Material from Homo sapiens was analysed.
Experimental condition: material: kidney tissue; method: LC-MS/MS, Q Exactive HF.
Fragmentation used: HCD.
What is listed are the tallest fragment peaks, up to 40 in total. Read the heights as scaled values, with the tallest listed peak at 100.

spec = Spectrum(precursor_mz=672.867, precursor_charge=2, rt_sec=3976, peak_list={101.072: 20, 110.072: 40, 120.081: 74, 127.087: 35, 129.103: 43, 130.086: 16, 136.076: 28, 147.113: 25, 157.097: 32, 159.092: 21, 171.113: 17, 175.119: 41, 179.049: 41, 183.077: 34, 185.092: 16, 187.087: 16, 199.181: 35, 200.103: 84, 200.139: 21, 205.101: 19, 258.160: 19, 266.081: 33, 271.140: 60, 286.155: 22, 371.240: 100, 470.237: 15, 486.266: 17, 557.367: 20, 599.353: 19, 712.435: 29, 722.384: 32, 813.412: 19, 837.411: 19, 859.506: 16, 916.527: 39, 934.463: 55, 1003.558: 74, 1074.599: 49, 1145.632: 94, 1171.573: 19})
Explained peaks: 371.240: y3, 1145.632: y11, 200.103: b2, 120.081: Imm-F, 1003.558: y9, 271.140: b3, 1074.599: y10, 175.119: y1, 916.527: y8, 183.077: b2-NH3, 712.435: y6, 101.072: Imm-Q, 599.353: y5, 486.266: y4, 859.506: y7
Peptide candidates:
  AQAASGFLLDPVR [0.99]
Formula: C60H97N17O18 | Explained intensity: 53% | Organism: Homo sapiens | Measured neutral mass: 1343.719 Da